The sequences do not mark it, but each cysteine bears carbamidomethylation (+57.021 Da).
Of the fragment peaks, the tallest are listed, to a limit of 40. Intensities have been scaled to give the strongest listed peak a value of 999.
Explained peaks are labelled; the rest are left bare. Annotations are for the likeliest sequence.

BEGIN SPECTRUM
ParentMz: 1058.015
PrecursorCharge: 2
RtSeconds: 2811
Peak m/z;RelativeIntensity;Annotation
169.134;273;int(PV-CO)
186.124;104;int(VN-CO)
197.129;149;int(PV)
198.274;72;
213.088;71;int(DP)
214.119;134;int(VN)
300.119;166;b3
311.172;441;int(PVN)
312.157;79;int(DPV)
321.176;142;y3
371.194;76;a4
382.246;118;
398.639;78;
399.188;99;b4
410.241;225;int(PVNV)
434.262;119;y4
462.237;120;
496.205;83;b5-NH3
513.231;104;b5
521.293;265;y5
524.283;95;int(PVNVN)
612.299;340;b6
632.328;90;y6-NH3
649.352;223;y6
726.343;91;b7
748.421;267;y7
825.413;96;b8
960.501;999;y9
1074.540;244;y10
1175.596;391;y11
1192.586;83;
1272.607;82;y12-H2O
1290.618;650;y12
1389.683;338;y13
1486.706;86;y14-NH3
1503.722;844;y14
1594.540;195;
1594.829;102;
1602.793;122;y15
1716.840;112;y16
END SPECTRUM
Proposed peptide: SDPVNVNVDTNPDVQSLSSK
Match confidence: very high
Calculated monoisotopic mass: 2114.0128 Da
Explained intensity: 91%
Backbone bonds with an ion: 14 of 19
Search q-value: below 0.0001
From protein: Vacuolar protein sorting-associated protein 35 (A0A3Q0KT62)
Residues: 1043-1062
Observed mass: 2114.015 Da

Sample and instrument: Material from Schistosoma mansoni was analysed. Sample details: material: esophageal fragment; time: adult, 45 days after mouse infection. The digest was prepared with trypsin.